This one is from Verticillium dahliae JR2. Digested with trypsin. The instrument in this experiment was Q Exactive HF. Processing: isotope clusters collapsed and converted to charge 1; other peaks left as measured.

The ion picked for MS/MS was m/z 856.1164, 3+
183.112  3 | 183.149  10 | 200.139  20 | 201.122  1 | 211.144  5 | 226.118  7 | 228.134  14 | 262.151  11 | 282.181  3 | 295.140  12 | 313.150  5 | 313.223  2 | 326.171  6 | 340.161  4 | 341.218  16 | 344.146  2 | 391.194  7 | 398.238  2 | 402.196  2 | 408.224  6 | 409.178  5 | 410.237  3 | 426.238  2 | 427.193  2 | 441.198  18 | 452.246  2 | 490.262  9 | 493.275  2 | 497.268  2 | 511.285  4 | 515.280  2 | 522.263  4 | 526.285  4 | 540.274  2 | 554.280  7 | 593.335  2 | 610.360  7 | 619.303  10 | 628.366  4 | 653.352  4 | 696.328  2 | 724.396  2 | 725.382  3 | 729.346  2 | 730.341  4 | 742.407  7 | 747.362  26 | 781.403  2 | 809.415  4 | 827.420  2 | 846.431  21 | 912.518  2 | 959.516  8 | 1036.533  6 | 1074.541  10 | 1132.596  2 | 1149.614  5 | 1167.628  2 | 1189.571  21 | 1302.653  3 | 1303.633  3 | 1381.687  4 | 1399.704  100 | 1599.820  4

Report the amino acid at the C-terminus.
Arginine, i.e. R.

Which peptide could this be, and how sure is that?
{"NLLSTVNPQSIPIDDLVQEVESR": "99%"}

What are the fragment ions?
183.112 = int(LS-18), 183.149 = int(IP-28), 200.139 = a2, 201.122 = int(LS), 211.144 = int(IP), 226.118 = int(PQ), 228.134 = b2, 262.151 = y2, 295.140 = int(PQS-18), 313.150 = int(PQS), 313.223 = a3, 326.171 = int(PID), 340.161 = int(NPQ), 341.218 = b3, 344.146 = int(IDD), 391.194 = y3, 402.196 = int(STVN), 410.237 = b4-18, 427.193 = int(NPQS), 441.198 = int(PIDD), 490.262 = y4, 511.285 = b5-18, 554.280 = int(PIDDL), 610.360 = b6-18, 619.303 = y5, 628.366 = b6, 653.352 = int(PIDDLV), 724.396 = b7-18, 725.382 = b7-17, 729.346 = y6-18, 730.341 = y6-17, 742.407 = b7, 747.362 = y6, 846.431 = y7, 959.516 = y8, 1036.533 = b10-18, 1074.541 = y9, 1167.628 = b11, 1189.571 = y10, 1302.653 = y11, 1381.687 = y12-18, 1399.704 = y12, 1599.820 = y14